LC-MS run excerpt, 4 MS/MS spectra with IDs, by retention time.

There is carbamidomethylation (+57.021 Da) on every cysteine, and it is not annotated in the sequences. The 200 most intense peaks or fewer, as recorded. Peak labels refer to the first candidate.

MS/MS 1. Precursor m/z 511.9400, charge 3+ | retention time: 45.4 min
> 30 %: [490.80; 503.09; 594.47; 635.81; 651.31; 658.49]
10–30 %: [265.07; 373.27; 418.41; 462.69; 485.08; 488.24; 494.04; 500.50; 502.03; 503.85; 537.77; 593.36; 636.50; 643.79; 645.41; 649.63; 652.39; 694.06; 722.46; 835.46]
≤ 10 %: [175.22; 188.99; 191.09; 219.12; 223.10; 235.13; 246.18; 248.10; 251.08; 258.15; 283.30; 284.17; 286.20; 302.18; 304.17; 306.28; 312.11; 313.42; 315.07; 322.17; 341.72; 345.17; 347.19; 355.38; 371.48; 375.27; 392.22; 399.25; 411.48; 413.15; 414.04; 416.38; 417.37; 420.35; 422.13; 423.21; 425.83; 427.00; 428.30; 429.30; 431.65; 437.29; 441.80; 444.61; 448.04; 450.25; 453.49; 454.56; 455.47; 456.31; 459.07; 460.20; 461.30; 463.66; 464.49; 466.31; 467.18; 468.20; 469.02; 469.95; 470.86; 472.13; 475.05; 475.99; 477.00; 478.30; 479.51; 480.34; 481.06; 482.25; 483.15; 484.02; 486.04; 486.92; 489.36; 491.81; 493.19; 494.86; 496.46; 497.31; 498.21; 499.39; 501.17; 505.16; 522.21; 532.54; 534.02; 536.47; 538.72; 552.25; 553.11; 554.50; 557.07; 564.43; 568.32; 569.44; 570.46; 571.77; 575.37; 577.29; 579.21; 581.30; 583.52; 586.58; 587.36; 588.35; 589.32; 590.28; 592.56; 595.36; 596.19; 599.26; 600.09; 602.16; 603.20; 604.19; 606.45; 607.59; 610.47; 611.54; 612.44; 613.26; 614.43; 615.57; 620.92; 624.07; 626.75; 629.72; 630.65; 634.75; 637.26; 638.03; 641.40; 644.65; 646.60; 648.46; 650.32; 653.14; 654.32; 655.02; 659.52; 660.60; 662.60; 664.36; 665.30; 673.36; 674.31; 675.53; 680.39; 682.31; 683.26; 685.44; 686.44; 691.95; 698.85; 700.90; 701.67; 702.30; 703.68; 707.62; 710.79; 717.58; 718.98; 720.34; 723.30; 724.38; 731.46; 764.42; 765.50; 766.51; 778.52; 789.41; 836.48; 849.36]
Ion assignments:
mz,ion
399.25,y(3)
611.54,y(5)
682.31,y(6)
537.77,y(10)^2
594.47,y(11)^2
658.49,y(12)^2
694.06,y(13)^2
460.20,b(4)
588.35,b(6)
593.36,y(5)-H2O
503.09,b(10)-H2O^2
589.32,b(6) M+1
612.44,y(5) M+1
683.26,y(6) M+1
First choice: M[Oxidation]AQLAGYTAVISHR [0.99]

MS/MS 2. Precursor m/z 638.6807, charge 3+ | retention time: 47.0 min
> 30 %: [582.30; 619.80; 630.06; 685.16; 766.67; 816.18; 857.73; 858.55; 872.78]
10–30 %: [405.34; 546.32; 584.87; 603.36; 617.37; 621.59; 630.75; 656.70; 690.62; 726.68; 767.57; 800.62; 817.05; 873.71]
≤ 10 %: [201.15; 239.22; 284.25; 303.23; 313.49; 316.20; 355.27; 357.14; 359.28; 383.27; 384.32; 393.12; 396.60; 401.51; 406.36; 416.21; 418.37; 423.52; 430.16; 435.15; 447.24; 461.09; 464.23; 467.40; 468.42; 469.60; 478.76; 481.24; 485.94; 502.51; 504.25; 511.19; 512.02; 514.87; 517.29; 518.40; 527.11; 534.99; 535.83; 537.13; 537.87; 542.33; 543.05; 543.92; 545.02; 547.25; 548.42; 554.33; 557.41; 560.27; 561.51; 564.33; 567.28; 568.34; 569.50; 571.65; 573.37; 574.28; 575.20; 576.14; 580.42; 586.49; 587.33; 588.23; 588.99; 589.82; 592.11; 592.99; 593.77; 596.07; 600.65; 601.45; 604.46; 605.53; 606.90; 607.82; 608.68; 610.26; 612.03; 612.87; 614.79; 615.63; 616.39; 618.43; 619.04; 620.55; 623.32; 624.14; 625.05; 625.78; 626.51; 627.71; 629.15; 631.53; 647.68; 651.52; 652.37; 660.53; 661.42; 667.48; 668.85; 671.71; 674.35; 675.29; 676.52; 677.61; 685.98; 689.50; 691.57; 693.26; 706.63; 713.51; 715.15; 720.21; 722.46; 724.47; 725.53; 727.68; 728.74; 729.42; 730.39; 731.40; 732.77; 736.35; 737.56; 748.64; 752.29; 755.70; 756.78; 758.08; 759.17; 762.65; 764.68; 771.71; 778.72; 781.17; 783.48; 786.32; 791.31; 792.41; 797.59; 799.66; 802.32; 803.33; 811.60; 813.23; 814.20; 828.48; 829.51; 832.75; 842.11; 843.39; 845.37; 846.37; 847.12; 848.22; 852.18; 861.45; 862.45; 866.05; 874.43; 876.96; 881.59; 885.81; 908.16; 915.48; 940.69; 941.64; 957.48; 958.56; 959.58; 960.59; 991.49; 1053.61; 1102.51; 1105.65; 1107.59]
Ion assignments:
mz,ion
405.34,y(7)^2
656.70,y(11)^2
685.16,y(12)^2
766.67,y(13)^2
816.18,y(14)^2
872.78,y(15)^2
582.30,y(15)^3
908.16,y(16)^2
284.25,b(3)
383.27,b(4)
546.32,b(5)
603.36,b(6)
731.40,b(7)
862.45,b(8)
355.27,a(4)
604.46,b(6) M+1
First choice: VALVYGQMNEPPGNRLR [0.99]

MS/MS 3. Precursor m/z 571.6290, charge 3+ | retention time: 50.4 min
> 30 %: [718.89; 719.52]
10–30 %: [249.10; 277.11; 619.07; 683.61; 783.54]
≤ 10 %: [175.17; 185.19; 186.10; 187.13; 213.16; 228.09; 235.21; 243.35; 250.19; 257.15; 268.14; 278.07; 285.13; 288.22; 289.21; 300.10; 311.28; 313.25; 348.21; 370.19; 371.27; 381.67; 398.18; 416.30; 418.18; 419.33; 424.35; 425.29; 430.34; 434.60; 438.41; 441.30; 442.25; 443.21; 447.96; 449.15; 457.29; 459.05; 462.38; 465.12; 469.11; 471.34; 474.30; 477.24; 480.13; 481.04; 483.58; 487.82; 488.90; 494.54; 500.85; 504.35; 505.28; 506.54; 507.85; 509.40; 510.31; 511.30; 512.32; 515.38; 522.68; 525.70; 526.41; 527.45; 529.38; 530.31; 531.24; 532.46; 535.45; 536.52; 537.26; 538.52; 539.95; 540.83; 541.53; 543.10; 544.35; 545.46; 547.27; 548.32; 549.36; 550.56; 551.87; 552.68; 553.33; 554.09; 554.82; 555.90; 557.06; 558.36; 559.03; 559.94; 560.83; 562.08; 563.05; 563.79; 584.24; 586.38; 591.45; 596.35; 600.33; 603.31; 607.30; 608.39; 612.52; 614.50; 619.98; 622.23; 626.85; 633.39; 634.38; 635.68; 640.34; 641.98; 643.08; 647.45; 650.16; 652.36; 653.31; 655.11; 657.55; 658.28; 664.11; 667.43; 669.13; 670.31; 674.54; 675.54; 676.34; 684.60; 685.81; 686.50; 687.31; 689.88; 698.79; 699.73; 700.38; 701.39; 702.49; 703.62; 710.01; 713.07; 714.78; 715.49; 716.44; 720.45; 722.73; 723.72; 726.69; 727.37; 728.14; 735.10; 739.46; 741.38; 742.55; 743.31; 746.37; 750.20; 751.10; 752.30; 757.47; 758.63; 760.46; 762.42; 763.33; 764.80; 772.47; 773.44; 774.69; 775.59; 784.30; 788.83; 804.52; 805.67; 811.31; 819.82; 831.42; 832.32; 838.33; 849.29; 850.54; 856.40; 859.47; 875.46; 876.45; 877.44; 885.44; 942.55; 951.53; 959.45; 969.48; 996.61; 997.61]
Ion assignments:
mz,ion
547.27,y(5)
875.46,y(8)
438.41,y(8)^2
487.82,y(9)^2
619.07,y(11)^2
683.61,y(12)^2
718.89,y(13)^2
783.54,y(14)^2
277.11,b(2)
348.21,b(3)
477.24,b(4)
249.10,a(2)
876.45,y(8) M+1
First choice: FEAEVYVLSKEEGGR [0.99]

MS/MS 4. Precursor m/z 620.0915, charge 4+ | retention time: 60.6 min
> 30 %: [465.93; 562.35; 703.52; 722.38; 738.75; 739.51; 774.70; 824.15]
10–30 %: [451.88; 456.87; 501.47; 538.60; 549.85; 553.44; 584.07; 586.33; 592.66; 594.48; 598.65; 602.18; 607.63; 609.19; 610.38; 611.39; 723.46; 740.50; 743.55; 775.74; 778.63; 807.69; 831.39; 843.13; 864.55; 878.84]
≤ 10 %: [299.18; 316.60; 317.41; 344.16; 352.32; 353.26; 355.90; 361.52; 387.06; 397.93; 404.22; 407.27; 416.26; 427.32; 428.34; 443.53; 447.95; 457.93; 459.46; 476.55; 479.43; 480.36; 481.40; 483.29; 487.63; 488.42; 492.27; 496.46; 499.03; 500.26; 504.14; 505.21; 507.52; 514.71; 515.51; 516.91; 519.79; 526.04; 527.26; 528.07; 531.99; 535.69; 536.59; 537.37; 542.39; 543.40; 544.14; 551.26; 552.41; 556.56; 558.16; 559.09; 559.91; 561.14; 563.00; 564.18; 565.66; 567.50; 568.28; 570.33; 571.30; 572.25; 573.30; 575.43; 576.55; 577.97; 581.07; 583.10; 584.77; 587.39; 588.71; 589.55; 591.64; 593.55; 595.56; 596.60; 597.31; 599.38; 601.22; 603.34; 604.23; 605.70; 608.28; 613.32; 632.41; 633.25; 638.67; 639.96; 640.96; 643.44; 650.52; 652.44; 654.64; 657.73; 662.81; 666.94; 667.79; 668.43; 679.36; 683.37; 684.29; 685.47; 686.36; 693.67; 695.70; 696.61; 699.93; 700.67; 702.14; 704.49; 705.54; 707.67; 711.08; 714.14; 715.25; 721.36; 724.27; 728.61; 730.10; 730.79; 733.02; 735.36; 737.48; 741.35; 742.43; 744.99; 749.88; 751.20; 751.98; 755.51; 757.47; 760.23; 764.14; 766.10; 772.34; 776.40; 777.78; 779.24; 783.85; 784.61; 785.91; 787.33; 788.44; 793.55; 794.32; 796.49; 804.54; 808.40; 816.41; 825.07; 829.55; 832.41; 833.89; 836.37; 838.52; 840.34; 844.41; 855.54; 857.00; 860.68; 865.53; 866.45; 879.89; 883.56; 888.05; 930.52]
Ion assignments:
mz,ion
609.19,y(5)
722.38,y(6)
793.55,y(7)
864.55,y(8)
703.52,y(13)^2
738.75,y(14)^2
774.70,y(15)^2
824.15,y(16)^2
549.85,y(16)^3
831.39,b(8)
416.26,b(8)^2
465.93,b(9)^2
501.47,b(10)^2
743.55,b(15)^2
807.69,b(16)^2
843.13,b(17)^2
562.35,b(17)^3
723.46,y(6) M+1
832.41,b(8) M+1
865.53,y(8) M+1
First choice: KSTPFAAQVAAERAGQAALEYGLK [0.99]

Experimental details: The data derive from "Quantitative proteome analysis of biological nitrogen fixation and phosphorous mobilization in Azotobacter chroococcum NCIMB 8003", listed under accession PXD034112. Sample conditions: organism: Azotobacter chroococcum; strain: NCIMB 8003; material: cells. Protease for the digest: trypsin. Setup: Orbitrap Fusion, CID. Fragments were measured at unit resolution, so match them within 0.5 m/z.